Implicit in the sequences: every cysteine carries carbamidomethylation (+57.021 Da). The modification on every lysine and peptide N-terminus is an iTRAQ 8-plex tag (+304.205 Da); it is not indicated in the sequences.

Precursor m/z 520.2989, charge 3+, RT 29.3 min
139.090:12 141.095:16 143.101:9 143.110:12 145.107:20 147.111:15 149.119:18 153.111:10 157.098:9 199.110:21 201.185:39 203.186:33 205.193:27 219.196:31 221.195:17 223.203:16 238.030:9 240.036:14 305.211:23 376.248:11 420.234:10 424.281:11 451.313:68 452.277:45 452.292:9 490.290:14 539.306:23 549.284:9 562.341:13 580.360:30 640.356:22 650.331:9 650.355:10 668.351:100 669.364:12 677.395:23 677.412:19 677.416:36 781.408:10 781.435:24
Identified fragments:
intact tag: 305.211
a1: 424.281
y1: 451.313
b1: 452.277
b2: 539.306
y2-H2O: 562.341
y2: 580.360
a3: 640.356
b3-H2O: 650.355
b3: 668.351
y3: 677.412
b4: 781.435
Proposed peptide: FSELTPEK
Probability: 0.99
Other possibilities: none
Molecular formula: C57[13C]14H115N15[15N]2O21
Calculated monoisotopic mass: 1557.8864 Da
Precursor mass error: -7.4 ppm
Cleavages seen: 7 of 7
Observed mass: 1557.875 Da
Order not fixed by the main ion series: none

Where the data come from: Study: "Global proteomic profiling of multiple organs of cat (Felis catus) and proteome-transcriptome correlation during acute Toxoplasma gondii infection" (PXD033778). Sample: Felis catus. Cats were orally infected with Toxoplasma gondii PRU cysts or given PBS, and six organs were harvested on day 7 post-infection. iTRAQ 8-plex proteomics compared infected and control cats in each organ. Sample details: time: 7 days post-infection. Cleavage enzyme: trypsin. These spectra were measured on TripleTOF 5600.